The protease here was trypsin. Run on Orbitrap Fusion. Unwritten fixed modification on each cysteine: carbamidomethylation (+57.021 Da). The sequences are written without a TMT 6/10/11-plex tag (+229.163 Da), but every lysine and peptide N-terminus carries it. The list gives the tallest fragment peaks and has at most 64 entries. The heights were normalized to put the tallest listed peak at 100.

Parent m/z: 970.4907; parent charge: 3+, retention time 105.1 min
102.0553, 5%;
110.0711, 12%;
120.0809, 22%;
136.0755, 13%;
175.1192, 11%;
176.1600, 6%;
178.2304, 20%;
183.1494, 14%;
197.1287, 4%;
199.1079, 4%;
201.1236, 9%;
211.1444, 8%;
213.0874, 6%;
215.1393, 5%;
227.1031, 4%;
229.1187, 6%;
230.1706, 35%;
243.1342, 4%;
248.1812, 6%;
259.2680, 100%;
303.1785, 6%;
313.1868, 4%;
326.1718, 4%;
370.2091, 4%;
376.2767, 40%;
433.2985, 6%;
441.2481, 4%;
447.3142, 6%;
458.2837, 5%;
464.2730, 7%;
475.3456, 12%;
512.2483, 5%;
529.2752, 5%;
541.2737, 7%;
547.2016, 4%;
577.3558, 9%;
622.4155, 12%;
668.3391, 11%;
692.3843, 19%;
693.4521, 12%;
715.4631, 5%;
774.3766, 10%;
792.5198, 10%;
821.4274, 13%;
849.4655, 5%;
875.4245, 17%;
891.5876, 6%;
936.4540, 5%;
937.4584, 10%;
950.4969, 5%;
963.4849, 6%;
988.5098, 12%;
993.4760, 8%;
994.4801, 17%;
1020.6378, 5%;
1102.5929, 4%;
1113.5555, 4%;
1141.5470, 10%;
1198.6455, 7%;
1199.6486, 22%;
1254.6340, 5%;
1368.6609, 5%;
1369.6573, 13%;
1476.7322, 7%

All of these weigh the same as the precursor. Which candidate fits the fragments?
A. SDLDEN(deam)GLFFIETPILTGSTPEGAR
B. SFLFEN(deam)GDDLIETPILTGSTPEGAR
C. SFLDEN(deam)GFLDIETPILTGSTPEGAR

Which one? C, SFLDEN(deam)GFLDIETPILTGSTPEGAR. Count of matched b and y ions: 8 for A, 10 for B and 14 for C.

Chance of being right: 99%
Explained peaks: tag ion at 230.1706 | imm. F at 120.0809 | b4+ at 692.3843 | y9+ at 875.4245 | b5+ at 821.4274 | y10+ at 988.5098 | y1+ at 175.1192 | y8+ at 774.3766 | b3+ at 577.3558 | b7+ at 993.4760 | b2+ at 464.2730 | y12+ at 1198.6455 | y3+ at 303.1785 | y5+ at 529.2752 | y18-NH3++ at 950.4969 | b6+ at 936.4540 | y5-NH3+ at 512.2483 | b10+ at 1368.6609 | imm. E at 102.0553